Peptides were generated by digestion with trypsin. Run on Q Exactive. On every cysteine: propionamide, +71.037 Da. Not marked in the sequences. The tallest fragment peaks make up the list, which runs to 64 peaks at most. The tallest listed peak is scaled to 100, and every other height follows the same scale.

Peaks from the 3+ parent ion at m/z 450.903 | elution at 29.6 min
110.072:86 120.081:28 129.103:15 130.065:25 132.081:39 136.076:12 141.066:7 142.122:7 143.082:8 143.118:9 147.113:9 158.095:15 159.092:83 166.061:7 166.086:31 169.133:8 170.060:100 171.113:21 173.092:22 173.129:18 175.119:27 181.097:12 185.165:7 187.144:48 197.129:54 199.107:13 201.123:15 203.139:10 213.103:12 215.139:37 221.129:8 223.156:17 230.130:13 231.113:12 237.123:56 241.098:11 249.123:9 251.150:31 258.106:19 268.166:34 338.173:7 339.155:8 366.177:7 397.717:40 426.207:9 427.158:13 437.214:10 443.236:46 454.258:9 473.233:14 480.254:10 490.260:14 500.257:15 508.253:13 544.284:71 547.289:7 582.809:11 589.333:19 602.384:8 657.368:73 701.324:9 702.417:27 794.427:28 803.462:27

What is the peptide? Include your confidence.
1) WAADIHITPNGR (0.99)

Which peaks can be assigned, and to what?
{"175.119": "y1", "443.236": "y4", "544.284": "y5", "657.368": "y6", "794.427": "y7", "397.717": "y7^2", "454.258": "y8^2", "547.289": "y10^2", "582.809": "y11^2", "426.207": "y4-17", "230.130": "a2", "366.177": "int(DIH)", "437.214": "int(ADIH)", "110.072": "imm H", "159.092": "imm W"}

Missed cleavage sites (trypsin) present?
There are none.